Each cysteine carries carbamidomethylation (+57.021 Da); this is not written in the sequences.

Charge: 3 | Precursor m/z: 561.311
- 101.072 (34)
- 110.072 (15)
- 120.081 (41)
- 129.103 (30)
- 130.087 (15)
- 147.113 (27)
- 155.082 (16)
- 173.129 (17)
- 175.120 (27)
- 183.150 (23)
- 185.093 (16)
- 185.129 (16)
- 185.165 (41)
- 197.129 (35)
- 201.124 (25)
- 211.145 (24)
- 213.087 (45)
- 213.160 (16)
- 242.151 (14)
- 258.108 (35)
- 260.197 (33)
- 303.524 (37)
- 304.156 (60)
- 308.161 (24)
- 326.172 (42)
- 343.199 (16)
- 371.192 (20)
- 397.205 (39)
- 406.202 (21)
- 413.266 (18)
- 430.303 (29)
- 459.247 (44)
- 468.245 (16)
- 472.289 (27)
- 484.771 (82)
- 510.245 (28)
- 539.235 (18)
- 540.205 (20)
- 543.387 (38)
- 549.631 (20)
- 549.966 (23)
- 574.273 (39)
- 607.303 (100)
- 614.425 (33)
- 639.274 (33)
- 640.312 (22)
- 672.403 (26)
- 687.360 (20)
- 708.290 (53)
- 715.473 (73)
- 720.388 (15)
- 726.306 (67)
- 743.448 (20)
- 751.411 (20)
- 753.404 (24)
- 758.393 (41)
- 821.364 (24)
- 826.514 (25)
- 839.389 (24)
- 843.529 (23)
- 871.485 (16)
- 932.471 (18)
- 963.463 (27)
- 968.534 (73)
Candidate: SGEHEVSLQTALAVLK (almost certain)
Mods: none; Molecular formula: C73H124N20O25; Calculated monoisotopic mass: 1680.9046 Da; Backbone bonds with an ion: 10 of 15; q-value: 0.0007; Source protein: D-alanine--D-alanine ligase (ddl, A0ABT6TN48); Protein positions: 17-32; Residues the ladder does not order: S1-E5, A13-V14
Peaks accounted for: 147.113 y1 | 260.197 y2 | 430.303 y4 | 543.387 y5 | 614.425 y6 | 715.473 y7 | 843.529 y8 | 540.205 b5 | 639.274 b6 | 726.306 b7 | 839.389 b8 | 129.103 y1-H2O | 130.087 y1-NH3 | 413.266 y8-H2O^2+ | 708.290 b7-H2O | 343.199 LQT internal | 101.072 immonium Q | 110.072 immonium H

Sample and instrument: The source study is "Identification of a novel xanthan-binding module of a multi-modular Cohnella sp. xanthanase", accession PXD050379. Taxonomy: Cohnella sp. A xanthan-degrading Cohnella sp. isolate from spoiled food thickener was grown on LB, glucose mineral medium or xanthan mineral medium. Culture supernatant secretomes (three biological replicates per medium) were compared by label-free proteomics to find xanthan-induced enzymes, leading to the xanthanase CspXan9 and its novel CBM66 xanthan-binding module. Recorded for this sample: strain: 56 VKM B-36720; genome: JAZDQE000000000; material: culture supernatant (secretome); extract: in-gel tryptic digest. Digestion enzyme: trypsin. These are HCD spectra acquired on Q Exactive HF.